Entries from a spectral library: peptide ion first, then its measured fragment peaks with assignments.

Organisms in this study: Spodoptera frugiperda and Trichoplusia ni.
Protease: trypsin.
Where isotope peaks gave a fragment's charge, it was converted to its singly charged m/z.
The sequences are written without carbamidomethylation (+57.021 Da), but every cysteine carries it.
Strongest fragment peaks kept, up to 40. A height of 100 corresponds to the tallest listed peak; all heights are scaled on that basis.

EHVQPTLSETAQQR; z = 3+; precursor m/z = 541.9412
110.07 : 29 <H immonium>,
129.10 : 26,
136.08 : 91,
147.11 : 15,
171.11 : 21,
175.12 : 62 <y1>,
181.10 : 21,
189.09 : 21 <int. SE-CO>,
199.07 : 15 <int. SE-H2O>,
217.08 : 25 <int. SE>,
221.10 : 14,
223.11 : 24,
249.10 : 45 <b2-H2O>,
267.11 : 62 <b2>,
272.17 : 40,
286.15 : 19 <y2-NH3>,
303.18 : 25 <y2>,
348.17 : 26 <b3-H2O>,
366.18 : 54 <b3>,
414.21 : 15 <y3-NH3>,
431.24 : 43 <y3>,
476.23 : 44 <b4-H2O>,
494.24 : 71 <b4>,
502.27 : 63 <y4>,
514.27 : 73,
603.32 : 100 <y5>,
628.32 : 22,
646.33 : 22,
674.33 : 67 <b6-H2O>,
692.34 : 16 <b6>,
702.33 : 39,
714.35 : 19 <y6-H2O>,
732.36 : 39 <y6>,
754.41 : 22,
801.38 : 28 <y7-H2O>,
819.40 : 79 <y7>,
831.38 : 27,
918.41 : 26,
932.48 : 20 <y8>,
1082.57 : 23
Confidence in the match: near certain, 99%

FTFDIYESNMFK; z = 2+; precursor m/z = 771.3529
110.07 : 10,
120.08 : 100 <F immonium>,
129.10 : 9 <y1-H2O>,
130.09 : 5 <y1-NH3>,
136.08 : 11 <Y immonium>,
147.11 : 11 <y1>,
156.08 : 4,
157.13 : 8,
169.13 : 7,
175.12 : 7,
176.11 : 39,
185.13 : 9,
186.09 : 5,
197.13 : 5,
201.12 : 7,
202.08 : 5 <int. SN>,
221.13 : 52 <a2>,
231.11 : 18 <b2-H2O>,
249.12 : 27 <b2>,
263.10 : 12 <int. FD>,
293.11 : 7 <int. YE>,
294.18 : 13 <y2>,
331.13 : 4 <int. ESN>,
333.12 : 6 <int. SNM>,
350.18 : 7,
364.15 : 15 <int. TFD>,
376.19 : 4 <int. FDI>,
378.18 : 5 <b3-H2O>,
425.22 : 8 <y3>,
511.22 : 9 <b4>,
539.26 : 7 <y4>,
623.34 : 4,
626.30 : 18 <y5>,
755.34 : 15 <y6>,
902.51 : 8,
906.40 : 5,
918.40 : 28 <y7>,
1031.48 : 10 <y8>,
1146.51 : 11 <y9>,
1293.58 : 7 <y10>
Confidence in the match: near certain, 99%